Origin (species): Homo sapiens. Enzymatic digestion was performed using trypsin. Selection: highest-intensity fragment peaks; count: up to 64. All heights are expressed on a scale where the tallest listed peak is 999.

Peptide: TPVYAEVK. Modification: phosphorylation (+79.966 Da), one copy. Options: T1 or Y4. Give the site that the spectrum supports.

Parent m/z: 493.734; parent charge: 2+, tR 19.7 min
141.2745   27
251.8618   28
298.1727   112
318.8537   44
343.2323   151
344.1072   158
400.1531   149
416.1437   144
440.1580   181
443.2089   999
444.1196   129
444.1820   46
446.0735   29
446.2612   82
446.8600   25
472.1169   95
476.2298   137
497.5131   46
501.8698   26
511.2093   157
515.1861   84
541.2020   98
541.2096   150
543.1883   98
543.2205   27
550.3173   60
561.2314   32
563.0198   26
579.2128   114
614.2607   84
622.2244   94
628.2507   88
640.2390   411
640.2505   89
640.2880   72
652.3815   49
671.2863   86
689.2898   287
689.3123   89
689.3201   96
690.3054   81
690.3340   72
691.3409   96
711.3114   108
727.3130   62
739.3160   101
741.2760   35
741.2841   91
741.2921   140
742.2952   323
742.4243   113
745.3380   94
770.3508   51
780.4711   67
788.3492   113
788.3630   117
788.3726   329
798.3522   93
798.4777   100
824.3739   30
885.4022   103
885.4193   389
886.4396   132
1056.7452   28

The site turns out to be Y4: TPVY[+79.9663]AEVK. y7^2 at 443.2089, y5 at 689.2898 and y7 at 885.4193 will fit Y4 but will not fit T1.

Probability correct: 99%
Labelled peaks:
298.1727: b3
440.1580: internal PVY[+79.9663]
443.2089: y7^2
444.1196: internal Y[+79.9663]AE
446.2612: y4
541.2096: b4
543.1883: internal VY[+79.9663]AE
640.2390: internal PVY[+79.9663]AE
671.2863: y5-H2O
689.2898: y5
741.2841: b6
770.3508: y6-H2O
788.3630: y6
885.4193: y7